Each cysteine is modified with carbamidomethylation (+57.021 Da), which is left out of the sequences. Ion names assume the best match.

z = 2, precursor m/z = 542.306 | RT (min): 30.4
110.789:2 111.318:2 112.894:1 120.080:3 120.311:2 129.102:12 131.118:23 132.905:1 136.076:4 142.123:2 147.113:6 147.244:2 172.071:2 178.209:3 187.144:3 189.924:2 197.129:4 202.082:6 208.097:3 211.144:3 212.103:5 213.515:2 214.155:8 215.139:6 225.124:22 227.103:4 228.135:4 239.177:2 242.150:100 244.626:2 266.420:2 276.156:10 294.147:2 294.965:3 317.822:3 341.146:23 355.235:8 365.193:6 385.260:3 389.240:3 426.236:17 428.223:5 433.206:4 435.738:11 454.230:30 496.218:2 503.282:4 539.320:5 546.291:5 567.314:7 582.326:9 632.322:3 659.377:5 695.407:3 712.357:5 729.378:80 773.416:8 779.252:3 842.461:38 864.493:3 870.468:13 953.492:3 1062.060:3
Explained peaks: 242.150 [b2], 729.378 [y6], 842.461 [y7], 454.230 [int IPEN], 341.146 [int PEN], 225.124 [b2-NH3], 276.156 [y2], 582.326 [int PENIK], 214.155 [a2], 355.235 [b3], 365.193 [y6++], 712.357 [y6-NH3], 228.135 [int NI], 503.282 [y4], 227.103 [int PE], 953.492 [y8-NH3], 632.322 [y5], 211.144 [int IP], 389.240 [y3]
Top candidate: LQIPENIKE 99%
Modified residues: none; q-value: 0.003; Specificity: one end was not made by the enzyme; Residues the ladder does not order: L1-Q2, K8-E9

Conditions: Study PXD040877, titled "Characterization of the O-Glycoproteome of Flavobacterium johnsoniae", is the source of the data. Taxonomy: Flavobacterium johnsoniae UW101. Sample details: strain: UW101; extract: SDS-PAGE gel bands, trypsin digest. The digestion used trypsin. What were the spectra measured on? Orbitrap Fusion Lumos.